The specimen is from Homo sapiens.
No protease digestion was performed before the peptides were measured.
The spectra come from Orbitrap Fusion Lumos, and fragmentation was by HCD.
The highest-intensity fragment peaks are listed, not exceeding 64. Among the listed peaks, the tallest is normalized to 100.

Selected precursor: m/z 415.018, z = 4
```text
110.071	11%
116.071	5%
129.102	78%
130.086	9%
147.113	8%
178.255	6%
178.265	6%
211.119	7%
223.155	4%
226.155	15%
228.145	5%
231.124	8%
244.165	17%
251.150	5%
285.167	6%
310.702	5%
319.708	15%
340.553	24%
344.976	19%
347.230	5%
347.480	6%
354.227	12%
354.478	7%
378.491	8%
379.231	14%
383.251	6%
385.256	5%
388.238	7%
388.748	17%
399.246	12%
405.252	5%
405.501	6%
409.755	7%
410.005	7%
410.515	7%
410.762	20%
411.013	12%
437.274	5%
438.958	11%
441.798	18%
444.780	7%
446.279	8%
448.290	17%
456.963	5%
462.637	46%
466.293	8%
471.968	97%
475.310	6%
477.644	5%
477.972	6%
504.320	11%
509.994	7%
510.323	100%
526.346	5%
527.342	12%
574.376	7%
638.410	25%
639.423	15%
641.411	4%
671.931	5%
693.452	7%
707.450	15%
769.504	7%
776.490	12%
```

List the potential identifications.
ARGPKKHLKRVAAPK
Posterior probability: 99%

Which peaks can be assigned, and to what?
110.07 is imm. H, 129.10 is y1-H2O, 130.09 is y1-NH3, 147.11 is y1, 211.12 is b2-NH3, 223.16 is int. HL-CO, 226.16 is y2-H2O, 228.15 is b2, 244.17 is y2, 251.15 is int. HL, 285.17 is b3, 310.70 is b6-H2O++, 319.71 is b6++, 340.55 is y9+++, 379.23 is b7-H2O++, 383.25 is y10+++, 385.26 is y7++, 388.24 is b7++, 410.52 is precursor-H2O++++, 410.76 is precursor-NH3++++, 411.01 is precursor-NH3++++ iso1, 441.80 is y8++, 444.78 is b8++, 448.29 is b12+++, 471.97 is b13+++, 504.32 is b14+++, 574.38 is y10++, 638.41 is b6, 641.41 is y6, 671.93 is b12++, 707.45 is b13++, 769.50 is y7

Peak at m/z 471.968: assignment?
It is b13+++ at m/z 471.968: the first 13 residues (ARGPKKHLKRVAA), charge 3+.